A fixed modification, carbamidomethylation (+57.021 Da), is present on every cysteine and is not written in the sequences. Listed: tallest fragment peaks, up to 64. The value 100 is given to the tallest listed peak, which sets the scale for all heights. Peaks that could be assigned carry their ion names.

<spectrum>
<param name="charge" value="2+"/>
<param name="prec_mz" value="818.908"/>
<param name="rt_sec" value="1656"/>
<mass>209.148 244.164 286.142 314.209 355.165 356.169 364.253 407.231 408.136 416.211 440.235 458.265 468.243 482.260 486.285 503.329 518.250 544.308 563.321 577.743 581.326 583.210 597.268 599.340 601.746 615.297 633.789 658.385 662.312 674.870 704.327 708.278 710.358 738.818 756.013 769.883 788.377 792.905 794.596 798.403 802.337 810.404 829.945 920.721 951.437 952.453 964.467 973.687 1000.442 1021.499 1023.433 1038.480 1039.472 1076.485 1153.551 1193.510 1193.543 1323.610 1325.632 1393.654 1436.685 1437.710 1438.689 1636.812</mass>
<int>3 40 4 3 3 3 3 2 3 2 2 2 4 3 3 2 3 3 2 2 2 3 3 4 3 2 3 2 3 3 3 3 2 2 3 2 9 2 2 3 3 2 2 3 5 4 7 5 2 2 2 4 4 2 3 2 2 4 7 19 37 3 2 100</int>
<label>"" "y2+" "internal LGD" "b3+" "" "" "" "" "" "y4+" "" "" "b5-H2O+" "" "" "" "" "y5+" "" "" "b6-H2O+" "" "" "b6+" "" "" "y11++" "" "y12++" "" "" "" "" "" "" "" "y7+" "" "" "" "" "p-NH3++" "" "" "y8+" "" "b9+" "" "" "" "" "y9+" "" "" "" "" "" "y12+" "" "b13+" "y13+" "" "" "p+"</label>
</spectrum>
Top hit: TVLGDLSYDEKGDPK
Confidence: 0.99
Elemental formula: C71H113N17O27
Calculated mass: 1635.7992 Da
Matched intensity: 68%
Bond coverage: 10 of 14
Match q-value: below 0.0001
Source protein: Leu/Ile/Val-binding protein homolog 1 (BruAb1_1767, Q57B99)
Position in protein: 335-349
Protein's organism: Brucella abortus
Neutral mass: 1635.801 Da
Order taken from the database: T1-V2, D5-L6, G12-D13, P14-K15

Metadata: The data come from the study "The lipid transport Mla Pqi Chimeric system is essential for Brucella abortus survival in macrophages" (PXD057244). Sample: Brucella abortus. Sample conditions: material: cell lysate; extract: Strep-tag affinity pull-down of MpcA (MagStrep XT beads). Proteolysis: trypsin. Instrument of acquisition: timsTOF Pro.